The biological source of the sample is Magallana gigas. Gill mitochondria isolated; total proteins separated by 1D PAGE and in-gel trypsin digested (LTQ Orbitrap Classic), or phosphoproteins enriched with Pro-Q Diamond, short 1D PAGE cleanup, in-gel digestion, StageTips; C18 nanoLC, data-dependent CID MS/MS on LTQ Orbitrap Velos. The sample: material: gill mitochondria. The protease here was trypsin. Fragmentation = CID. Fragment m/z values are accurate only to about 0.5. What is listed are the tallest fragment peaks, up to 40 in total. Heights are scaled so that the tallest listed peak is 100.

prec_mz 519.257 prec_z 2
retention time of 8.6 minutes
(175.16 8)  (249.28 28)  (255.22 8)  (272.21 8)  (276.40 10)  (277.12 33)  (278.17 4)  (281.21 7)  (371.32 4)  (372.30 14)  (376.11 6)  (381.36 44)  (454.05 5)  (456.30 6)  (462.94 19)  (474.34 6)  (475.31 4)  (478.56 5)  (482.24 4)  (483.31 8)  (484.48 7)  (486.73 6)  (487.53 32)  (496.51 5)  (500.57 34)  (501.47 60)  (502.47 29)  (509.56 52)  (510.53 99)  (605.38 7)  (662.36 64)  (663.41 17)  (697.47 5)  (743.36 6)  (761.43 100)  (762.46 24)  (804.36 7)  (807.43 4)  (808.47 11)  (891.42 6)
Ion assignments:
371.32	y3 +HSK
605.38	y5 +SM[+15.9949]
662.36	y6 +G
761.43	y7 +V
381.36	y7^2
462.94	y8^2 +Y
277.12	b2 +LY
376.11	b3 +V
804.36	b7
891.42	b8 +S
743.36	y7-H2O
372.30	y7-H2O^2
249.28	a2
510.53	p-H2O^2
663.41	y6+i
762.46	y7+i
Putative IDs:
- LYVGSM[+15.9949]HSK: very strong, 99%
Modifications: oxidation on M6 | Elemental formula: C45H72N12O14S | Monoisotopic mass: 1036.5012 Da | Explained intensity: 59% | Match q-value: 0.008 | Observed mass: 1036.499 Da | Residues the ladder does not order: S5-M6